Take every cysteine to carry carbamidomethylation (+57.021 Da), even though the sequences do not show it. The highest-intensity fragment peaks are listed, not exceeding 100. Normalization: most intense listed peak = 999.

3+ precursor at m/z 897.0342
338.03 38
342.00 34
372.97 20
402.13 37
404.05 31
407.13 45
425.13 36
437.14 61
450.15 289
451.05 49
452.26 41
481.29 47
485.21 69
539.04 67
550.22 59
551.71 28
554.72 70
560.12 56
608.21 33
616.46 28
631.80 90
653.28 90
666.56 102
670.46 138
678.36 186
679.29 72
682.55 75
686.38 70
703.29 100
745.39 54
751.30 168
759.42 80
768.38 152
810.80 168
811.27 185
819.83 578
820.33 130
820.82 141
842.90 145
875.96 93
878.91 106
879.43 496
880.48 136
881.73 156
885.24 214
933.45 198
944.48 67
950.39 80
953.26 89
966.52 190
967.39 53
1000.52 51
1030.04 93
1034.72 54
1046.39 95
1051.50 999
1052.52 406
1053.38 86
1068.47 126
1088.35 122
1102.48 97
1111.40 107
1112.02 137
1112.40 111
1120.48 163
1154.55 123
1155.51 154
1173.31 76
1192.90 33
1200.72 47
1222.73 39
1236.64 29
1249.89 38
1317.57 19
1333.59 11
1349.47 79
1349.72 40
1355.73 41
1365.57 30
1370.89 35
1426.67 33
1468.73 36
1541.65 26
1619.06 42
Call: NHAINENEEPSNGESTCQDICDR
P(correct): 0.99
PTMs: only the fixed ones | Intensity explained: 40% | Bonds covered: 9 of 22 | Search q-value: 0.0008 | From protein: Sentrin-specific protease 6 (Senp6, Q6P7W0) | Observed mass: 2688.081 Da
Peak annotations: b9 = 1051.50; y14^2 = 819.83; b9 13C = 1052.52; y3 = 450.15; b17-H2O^2 = 933.45; y7 = 966.52; y5 = 678.36; b20^2 = 1120.48; b14^2 = 768.38; y9 = 1154.55; b12-H2O^2 = 666.56; b14-H2O^2 = 759.42; b5 = 550.22; y7 13C = 967.39; y3 13C = 451.05; b21^2 = 1200.72; b12 = 1349.72; y13 = 1541.65

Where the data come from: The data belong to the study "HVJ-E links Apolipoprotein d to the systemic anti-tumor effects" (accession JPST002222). Biological source: Mus musculus. Experimental condition: strain: B16F10; material: cells; genotype: Tet-inducible GFP-Apod. The proteins underwent trypsin digestion. Acquired on LTQ Orbitrap Elite. Low-resolution MS/MS; allow 0.5 m/z on fragment masses.